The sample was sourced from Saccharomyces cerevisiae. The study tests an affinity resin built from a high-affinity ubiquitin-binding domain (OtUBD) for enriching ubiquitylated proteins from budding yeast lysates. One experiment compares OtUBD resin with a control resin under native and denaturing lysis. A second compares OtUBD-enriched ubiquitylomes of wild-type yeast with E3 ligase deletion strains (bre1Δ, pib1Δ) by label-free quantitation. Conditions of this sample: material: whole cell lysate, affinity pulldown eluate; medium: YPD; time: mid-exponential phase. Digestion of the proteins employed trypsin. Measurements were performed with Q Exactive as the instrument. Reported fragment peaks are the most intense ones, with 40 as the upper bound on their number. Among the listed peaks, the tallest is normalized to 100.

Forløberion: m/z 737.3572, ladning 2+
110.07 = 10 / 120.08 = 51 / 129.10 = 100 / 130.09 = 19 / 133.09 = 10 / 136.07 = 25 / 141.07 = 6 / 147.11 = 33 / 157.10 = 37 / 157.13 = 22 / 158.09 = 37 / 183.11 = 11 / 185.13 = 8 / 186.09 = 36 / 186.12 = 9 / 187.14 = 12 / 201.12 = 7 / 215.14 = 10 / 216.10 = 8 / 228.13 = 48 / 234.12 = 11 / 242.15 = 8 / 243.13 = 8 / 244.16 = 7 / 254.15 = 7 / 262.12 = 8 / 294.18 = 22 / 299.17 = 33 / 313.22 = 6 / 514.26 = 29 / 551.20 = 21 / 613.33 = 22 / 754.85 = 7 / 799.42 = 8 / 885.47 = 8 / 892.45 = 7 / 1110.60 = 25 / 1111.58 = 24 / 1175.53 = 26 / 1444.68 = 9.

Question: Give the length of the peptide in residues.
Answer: Residue count: 13.

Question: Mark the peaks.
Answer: 120.08 immonium F, 129.10 y1-18, 130.09 y1-17, 136.07 immonium Y, 147.11 y1, 157.10 VG internal, 157.13 AL-28 internal, 158.09 a2, 185.13 AL internal, 186.09 b2, 294.18 y2, 299.17 b3, 514.26 y4, 613.33 y5, 1175.53 y10

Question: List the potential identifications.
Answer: NALDNM[Oxidation]SVVGYFK (confidence 99%)